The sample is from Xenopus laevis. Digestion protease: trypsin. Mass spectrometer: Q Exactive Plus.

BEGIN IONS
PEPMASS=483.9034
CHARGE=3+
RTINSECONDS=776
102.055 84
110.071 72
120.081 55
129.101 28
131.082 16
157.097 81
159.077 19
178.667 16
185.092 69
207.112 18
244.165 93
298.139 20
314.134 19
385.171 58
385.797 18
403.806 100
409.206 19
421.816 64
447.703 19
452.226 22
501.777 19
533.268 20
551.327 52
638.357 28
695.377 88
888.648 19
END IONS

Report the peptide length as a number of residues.
15 residues.

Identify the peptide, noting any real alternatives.
SPEAPSGEGSGLHPK, 0.99

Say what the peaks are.
y2 = 244.165; y5 = 551.327; y6 = 638.357; y7 = 695.377; y11²⁺ = 533.268; b2 = 185.092; b3 = 314.134; b4 = 385.171; y1-H2O = 129.101; a2 = 157.097; internal PEA = 298.139; imm(E) = 102.055; imm(H) = 110.071

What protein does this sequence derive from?
Alpha-adducin (add1.L, A0A8J1MQ78), residues 354 to 368; the same sequence is also encoded elsewhere (other genes: 3).

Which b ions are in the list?
b2, b3 and b4.

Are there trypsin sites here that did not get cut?
No missed sites.